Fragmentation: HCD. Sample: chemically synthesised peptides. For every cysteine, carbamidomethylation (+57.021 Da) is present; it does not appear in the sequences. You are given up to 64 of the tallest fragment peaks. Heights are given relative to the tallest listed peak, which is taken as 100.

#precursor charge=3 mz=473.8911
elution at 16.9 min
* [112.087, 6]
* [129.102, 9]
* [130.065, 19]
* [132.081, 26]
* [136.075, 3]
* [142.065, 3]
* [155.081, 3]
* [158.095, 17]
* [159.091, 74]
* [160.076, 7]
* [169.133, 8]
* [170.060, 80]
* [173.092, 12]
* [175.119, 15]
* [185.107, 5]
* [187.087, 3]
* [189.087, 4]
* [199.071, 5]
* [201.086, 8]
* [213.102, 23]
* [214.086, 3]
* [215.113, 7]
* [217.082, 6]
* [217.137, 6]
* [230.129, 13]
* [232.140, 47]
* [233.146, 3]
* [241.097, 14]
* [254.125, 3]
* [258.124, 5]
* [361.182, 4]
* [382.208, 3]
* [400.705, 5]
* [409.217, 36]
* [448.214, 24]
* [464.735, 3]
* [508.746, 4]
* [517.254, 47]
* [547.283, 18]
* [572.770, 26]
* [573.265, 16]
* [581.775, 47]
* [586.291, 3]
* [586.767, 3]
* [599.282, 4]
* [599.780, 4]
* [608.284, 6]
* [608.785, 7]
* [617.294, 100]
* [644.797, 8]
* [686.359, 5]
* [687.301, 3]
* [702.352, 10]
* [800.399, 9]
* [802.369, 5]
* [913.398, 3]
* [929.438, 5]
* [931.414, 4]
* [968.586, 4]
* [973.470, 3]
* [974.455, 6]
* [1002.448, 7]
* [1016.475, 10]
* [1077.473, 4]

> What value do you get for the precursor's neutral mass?
That works out to 1418.651 Da: (m/z − 1.00728) × 3.

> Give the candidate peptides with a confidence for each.
WAESENRVSEGR
Est. probability: 0.99

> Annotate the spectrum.
617.294 -> y11^2, 159.091 -> immonium W, 232.140 -> y2, 517.254 -> y9^2, 581.775 -> y10^2, 409.217 -> y7^2, 572.770 -> y10-18^2, 448.214 -> y4, 547.283 -> y5, 573.265 -> y10-17^2, 175.119 -> y1, 230.129 -> a2, 173.092 -> AE-28 internal, 1016.475 -> y9-17, 800.399 -> y7-17, 201.086 -> AE internal, 608.785 -> y11-17^2, 215.113 -> y2-17, 608.284 -> y11-18^2, 112.087 -> immonium R-17, 217.082 -> ES internal, 686.359 -> y6-17, 400.705 -> y7-17^2, 199.071 -> ES-18 internal, 258.124 -> b2, 929.438 -> y8-17, 189.087 -> ES-28 internal, 361.182 -> y3, 508.746 -> y9-17^2, 464.735 -> y8-18^2

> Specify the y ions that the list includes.
y1, y2, y3, y4, y5, y7, y9, y10 and y11.

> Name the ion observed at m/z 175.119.
The signal at m/z 175.119 corresponds to y1, namely the last residue (R), charge 1+.

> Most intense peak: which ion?
m/z: 617.294 | Ion: y11^2 | Description: the last 11 residues (AESENRVSEGR), charge 2+

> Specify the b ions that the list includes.
b2.